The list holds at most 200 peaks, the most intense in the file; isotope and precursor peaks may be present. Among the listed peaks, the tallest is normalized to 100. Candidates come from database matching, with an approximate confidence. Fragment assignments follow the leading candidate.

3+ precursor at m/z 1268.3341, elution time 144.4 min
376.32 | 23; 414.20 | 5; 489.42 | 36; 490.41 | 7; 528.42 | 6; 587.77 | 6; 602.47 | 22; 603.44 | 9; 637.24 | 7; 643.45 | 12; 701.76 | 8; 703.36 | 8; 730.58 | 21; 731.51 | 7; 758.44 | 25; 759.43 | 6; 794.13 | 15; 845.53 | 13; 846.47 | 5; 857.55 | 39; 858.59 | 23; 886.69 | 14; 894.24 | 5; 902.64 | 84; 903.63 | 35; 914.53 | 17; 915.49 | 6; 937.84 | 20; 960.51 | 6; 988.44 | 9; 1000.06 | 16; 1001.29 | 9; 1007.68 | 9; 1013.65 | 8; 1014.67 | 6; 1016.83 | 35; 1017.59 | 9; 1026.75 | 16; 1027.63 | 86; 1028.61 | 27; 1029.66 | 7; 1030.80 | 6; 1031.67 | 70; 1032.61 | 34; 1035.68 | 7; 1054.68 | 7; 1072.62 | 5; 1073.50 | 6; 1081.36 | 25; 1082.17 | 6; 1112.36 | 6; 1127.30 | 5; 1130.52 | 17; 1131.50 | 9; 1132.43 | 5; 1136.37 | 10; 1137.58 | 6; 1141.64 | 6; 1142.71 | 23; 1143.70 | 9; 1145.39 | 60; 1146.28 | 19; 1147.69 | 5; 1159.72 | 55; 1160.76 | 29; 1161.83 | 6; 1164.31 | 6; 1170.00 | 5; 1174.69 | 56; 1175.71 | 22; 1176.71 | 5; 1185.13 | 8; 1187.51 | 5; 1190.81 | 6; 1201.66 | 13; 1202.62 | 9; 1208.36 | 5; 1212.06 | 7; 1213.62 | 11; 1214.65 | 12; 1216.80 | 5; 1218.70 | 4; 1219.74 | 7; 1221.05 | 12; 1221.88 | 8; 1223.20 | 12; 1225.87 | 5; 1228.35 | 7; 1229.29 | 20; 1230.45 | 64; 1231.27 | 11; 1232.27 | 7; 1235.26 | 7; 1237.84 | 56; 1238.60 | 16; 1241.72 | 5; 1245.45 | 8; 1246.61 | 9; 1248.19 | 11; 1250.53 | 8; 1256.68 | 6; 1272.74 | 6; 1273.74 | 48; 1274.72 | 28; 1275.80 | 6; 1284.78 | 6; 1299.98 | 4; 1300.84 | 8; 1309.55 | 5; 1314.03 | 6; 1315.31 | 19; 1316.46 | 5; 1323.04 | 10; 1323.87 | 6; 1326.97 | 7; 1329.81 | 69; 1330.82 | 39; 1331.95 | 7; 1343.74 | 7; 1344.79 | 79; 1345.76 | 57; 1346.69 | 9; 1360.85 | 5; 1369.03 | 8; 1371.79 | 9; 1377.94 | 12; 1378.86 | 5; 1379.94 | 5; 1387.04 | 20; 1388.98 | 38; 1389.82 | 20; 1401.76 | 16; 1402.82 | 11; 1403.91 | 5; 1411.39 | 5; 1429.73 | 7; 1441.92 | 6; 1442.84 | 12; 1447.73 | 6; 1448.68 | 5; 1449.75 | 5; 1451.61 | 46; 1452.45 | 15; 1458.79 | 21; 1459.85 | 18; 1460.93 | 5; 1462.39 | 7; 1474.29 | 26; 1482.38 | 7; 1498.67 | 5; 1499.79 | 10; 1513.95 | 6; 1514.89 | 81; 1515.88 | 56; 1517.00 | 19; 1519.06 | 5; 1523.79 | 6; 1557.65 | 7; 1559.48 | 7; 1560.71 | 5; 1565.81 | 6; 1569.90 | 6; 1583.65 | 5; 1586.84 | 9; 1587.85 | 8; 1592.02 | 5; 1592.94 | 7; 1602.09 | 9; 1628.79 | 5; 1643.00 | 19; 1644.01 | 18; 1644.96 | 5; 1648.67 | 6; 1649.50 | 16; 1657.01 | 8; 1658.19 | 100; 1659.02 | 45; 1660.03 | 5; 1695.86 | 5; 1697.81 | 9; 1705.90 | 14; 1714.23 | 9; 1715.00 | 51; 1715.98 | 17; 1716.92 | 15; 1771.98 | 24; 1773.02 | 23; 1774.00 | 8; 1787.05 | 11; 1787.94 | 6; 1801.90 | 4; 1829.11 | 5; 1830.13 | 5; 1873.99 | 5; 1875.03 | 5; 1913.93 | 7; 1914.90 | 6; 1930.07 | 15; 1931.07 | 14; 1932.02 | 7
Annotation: 376.32 is y1 | 489.42 is y2 | 602.47 is y3 | 730.58 is y4 | 845.53 is y5 | 902.64 is y6 | 1031.67 is y7 | 1159.72 is y8 | 1272.74 is y9 | 1329.81 is y10 | 1458.79 is y11 | 1586.84 is y12 | 794.13 is y12 2+ | 1715.98 is y13 | 1787.05 is y14 | 1873.99 is y15 | 1016.83 is y17 2+ | 1081.36 is y18 2+ | 1145.39 is y19 2+ | 1201.66 is y20 2+ | 1230.45 is y21 2+ | 1315.31 is y23 2+ | 1388.98 is y24 2+ | 528.42 is b4 | 643.45 is b5 | 758.44 is b6 | 857.55 is b7 | 914.53 is b8 | 1027.63 is b9 | 1174.69 is b10 | 1273.74 is b11 | 1344.79 is b12 | 1401.76 is b13 | 1514.89 is b14 | 1643.00 is b15 | 1771.98 is b16 | 886.69 is b16 2+ | 1829.11 is b17 | 1930.07 is b18 | 1237.84 is b23 2+ | 1323.04 is b25 2+ | 1387.04 is b26 2+ | 1451.61 is b27 2+ | 1658.19 is b31 2+ | 1013.65 is y7-H2O | 1142.71 is y8-NH3 | 1569.90 is y12-NH3 | 1007.68 is y17-H2O 2+ | 1000.06 is b19-H2O 2+ | 1377.94 is b26-H2O 2+ | 490.41 is y2 iso1 | 603.44 is y3 iso1 | 731.51 is y4 iso1 | 759.43 is b6 iso1 | 846.47 is y5 iso1 | 858.59 is b7 iso1 | 903.63 is y6 iso1 | 915.49 is b8 iso1 | 1028.61 is b9 iso1 | 1032.61 is y7 iso1 | 1143.70 is y8-NH3 iso1 | 1160.76 is y8 iso1 | 1175.71 is b10 iso1 | 1274.72 is b11 iso1 | 1330.82 is y10 iso1 | 1345.76 is b12 iso1 | 1402.82 is b13 iso1 | 1459.85 is y11 iso1 | 1515.88 is b14 iso1 | 1587.85 is y12 iso1 | 1644.01 is b15 iso1 | 1716.92 is y13 iso1 | 1773.02 is b16 iso1 | 1787.94 is y14 iso1 | 1830.13 is b17 iso1 | 1875.03 is y15 iso1 | 1931.07 is b18 iso1
Suggested sequence: [TMT6plex]-LAGGN[Deamidated]DVGIFVAGIQEGTSAEQEGLQEGDQILK[TMT6plex], good, 90%
Mods: a TMT 6/10/11-plex tag on the N-terminus, deamidation on N5 and a TMT 6/10/11-plex tag on K33
Chemical formula: C159[13C]8H270N40[15N]2O58
Theoretical neutral mass: 3801.9678 Da
Intensity explained: 67%
Bonds covered: 29 of 32
Neutral mass: 3801.980 Da

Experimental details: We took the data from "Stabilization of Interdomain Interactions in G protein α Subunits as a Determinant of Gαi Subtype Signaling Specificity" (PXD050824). Origin (species): Homo sapiens. Protein cleavage by trypsin. Spectra were recorded on Orbitrap Fusion using CID fragmentation. Low-resolution MS/MS; allow 0.5 m/z on fragment masses.